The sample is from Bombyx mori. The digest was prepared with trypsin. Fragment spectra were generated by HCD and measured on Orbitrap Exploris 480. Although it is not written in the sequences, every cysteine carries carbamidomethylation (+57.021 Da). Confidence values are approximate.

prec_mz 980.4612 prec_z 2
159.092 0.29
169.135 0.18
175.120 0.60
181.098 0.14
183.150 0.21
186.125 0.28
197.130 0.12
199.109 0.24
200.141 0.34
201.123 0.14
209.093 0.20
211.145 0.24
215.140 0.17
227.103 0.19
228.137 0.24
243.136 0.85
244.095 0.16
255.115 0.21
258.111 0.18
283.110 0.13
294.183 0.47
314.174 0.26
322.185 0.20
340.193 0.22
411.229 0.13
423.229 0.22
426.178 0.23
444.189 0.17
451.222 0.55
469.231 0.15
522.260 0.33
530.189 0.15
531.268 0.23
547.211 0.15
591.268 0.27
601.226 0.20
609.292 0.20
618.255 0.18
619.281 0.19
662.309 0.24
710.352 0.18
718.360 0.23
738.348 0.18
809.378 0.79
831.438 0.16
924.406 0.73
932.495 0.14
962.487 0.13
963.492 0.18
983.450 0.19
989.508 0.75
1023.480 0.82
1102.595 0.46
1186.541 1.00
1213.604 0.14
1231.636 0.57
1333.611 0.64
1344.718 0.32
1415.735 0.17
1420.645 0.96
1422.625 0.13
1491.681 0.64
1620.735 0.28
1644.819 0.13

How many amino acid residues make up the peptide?
Number of residues: 16.

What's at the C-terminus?
Arginine (R).

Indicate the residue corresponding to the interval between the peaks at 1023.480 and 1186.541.
The match is tyrosine (Y): gap 163.061, residue mass 163.063.

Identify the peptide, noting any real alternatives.
1. EPLEASFYVDFMNNQR (90%)

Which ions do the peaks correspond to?
175.120: y1, 531.268: y4, 662.309: y5, 809.378: y6, 924.406: y7, 1023.480: y8, 1186.541: y9, 1333.611: y10, 1420.645: y11, 1491.681: y12, 1620.735: y13, 227.103: b2, 340.193: b3, 469.231: b4, 209.093: b2-H2O, 451.222: b4-H2O, 522.260: b5-H2O, 609.292: b6-H2O, 199.109: a2, 183.150: int(PL-CO), 211.145: int(PL), 215.140: int(LE-CO), 243.136: int(LE), 314.174: int(LEA), 411.229: int(PLEA)

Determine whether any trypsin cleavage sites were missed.
None.

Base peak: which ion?
m/z 1186.541 represents y9, namely the last 9 residues (YVDFMNNQR), charge 1+.

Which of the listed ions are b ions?
b2, b3 and b4.